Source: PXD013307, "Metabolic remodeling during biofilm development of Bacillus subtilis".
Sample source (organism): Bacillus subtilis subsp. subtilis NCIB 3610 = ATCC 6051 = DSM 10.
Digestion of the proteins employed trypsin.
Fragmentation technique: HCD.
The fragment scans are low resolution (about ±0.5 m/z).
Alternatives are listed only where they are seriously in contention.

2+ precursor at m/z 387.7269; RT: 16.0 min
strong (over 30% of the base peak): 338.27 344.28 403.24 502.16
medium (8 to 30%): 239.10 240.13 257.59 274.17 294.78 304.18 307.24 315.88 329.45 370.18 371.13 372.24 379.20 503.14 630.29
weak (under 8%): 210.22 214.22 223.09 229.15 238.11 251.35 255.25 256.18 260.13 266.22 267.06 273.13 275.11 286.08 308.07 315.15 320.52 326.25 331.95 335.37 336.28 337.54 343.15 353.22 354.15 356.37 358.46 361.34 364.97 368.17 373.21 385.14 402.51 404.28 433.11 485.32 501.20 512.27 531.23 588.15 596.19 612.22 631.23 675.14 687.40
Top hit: SGKVERV
Confidence: 99%
Close rivals: none
Calculated mass: 773.4396 Da
Bonds covered: 5 of 6
Source protein: Large ribosomal subunit protein bL28 (rpmB, P37807)
Protein positions: 56-62
Fragment assignments: 502.16 (y4), 403.24 (y3), 344.28 (y6++), 315.88 (y5++), 503.14 (y4 13C), 630.29 (y5), 274.17 (y2), 372.24 (b4), 273.13 (b3), 687.40 (y6), 354.15 (b4-H2O), 404.28 (y3 13C), 631.23 (y5 13C), 373.21 (b4 13C)